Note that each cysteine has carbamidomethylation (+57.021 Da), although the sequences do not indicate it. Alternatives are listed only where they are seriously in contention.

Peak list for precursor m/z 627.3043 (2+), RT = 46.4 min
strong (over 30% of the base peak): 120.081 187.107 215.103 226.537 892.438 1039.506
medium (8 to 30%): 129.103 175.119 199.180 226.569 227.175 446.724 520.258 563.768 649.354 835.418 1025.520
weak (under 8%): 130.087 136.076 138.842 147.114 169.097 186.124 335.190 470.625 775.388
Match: DVFGGEEGKTSK, secure
Mods: none; Elemental formula: C53H84N14O21; Precursor error: +0.4 ppm; From protein: Pyruvate decarboxylase (FOMPIDRAFT_1025354, S8DTF3); Peptide ends: one end was not made by the enzyme; Stretches of unproven order: D1-V2, G5-E6, E7-K9, T10-S11
Ions assigned: y1+ = 147.114 | y3+ = 335.190 | y6+ = 649.354 | y8+ = 835.418 | y9+ = 892.438 | y9++ = 446.724 | y10+ = 1039.506 | y10++ = 520.258 | b2+ = 215.103 | y1-H2O+ = 129.103 | y1-NH3+ = 130.087 | a2+ = 187.107 | int GK = 186.124 | imm(F) = 120.081

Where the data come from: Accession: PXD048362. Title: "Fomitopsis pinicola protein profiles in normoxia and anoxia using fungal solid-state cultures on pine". Derived from Fomitopsis pinicola. Protein cleavage by trypsin. Acquisition was done on Orbitrap Exploris 480.